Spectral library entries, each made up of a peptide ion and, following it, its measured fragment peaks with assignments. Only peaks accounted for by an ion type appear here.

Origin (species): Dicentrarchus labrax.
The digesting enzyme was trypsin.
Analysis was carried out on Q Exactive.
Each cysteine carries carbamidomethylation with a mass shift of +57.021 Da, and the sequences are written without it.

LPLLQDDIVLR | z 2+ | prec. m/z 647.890
101.071=0.05 = imm(Q), 158.092=0.05 = y1-NH3,
175.119=0.31 = y1, 183.149=0.92 = a2,
199.180=0.09 = int(LL-CO), 201.123=0.05 = int(DI-CO),
211.144=1.00 = b2, 227.175=0.05 = int(LL),
229.118=0.04 = int(DI), 242.150=0.04 = int(LQ),
288.202=0.08 = y2, 324.228=0.58 = b3,
387.271=0.09 = y3, 409.317=0.08 = a4,
437.312=0.08 = b4, 452.287=0.06 = int(PLLQ),
472.203=0.03 = int(LQDD), 500.355=0.27 = y4,
567.313=0.04 = int(PLLQD), 591.348=0.45 = y10++,
615.382=0.25 = y5, 730.408=0.41 = y6,
840.456=0.07 = y7-H2O, 841.442=0.10 = y7-NH3,
858.467=0.71 = y7, 971.551=0.84 = y8,
1084.635=0.42 = y9, 1181.688=0.08 = y10
Certainty: 0.99

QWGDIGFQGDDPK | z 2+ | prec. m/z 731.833
101.071=0.18 = a1, 120.081=0.30 = imm(F),
129.102=0.21 = y1-H2O, 130.086=0.10 = y1-NH3,
147.113=0.20 = y1, 159.092=0.10 = imm(W),
226.155=0.18 = y2-H2O, 244.166=1.00 = y2,
276.134=0.06 = int(FQ), 287.150=0.16 = a2,
297.134=0.11 = b2-H2O, 298.118=0.29 = b2-NH3,
333.156=0.08 = int(GFQ), 355.140=0.08 = b3-NH3,
416.141=0.15 = int(QGDD), 469.183=0.12 = b4-H2O,
470.166=0.18 = b4-NH3, 531.240=0.11 = y5,
640.269=0.05 = b6-NH3, 659.299=0.07 = y6,
806.367=0.08 = y7, 863.385=0.32 = y8,
976.471=0.07 = y9, 977.472=0.07 = y9 isotope,
1148.515=0.12 = y11, 1201.487=0.28 = b11-H2O
Certainty: 0.99

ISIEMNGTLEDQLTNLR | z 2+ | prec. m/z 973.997
159.076=0.23 = int(GT), 173.128=0.33 = a2,
175.119=0.43 = y1, 183.113=0.22 = b2-H2O,
201.123=0.54 = b2, 215.138=0.13 = int(TL),
243.133=0.48 = int(IE), 288.203=0.17 = y2,
296.197=0.40 = b3-H2O, 312.155=0.14 = int(SIE-H2O),
330.165=0.38 = int(SIE), 402.246=0.31 = y3,
415.255=0.11 = a4, 443.249=0.24 = b4,
503.293=0.42 = y4, 616.378=0.33 = y5,
744.434=0.53 = y6, 859.463=0.53 = y7,
988.504=0.63 = y8, 1101.588=0.62 = y9,
1259.662=1.00 = y11, 1373.700=0.75 = y12,
1487.712=0.16 = y13-NH3, 1504.744=0.50 = y13,
1633.780=0.16 = y14
Certainty: 0.99

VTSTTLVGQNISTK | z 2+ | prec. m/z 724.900
129.102=0.14 = y1-H2O, 147.113=0.12 = y1,
173.129=0.37 = a2, 183.113=0.09 = b2-H2O,
201.123=0.27 = b2, 270.145=0.12 = b3-H2O,
314.206=0.10 = int(TLV), 335.192=0.29 = y3,
413.215=0.11 = int(GQNI), 448.278=0.10 = y4,
490.252=0.07 = b5, 562.320=0.15 = y5,
585.324=0.09 = b6-H2O, 690.379=0.08 = y6,
747.398=1.00 = y7, 846.468=0.75 = y8,
959.545=0.17 = y9, 1060.593=0.23 = y10,
1248.672=0.12 = y12
Certainty: 0.99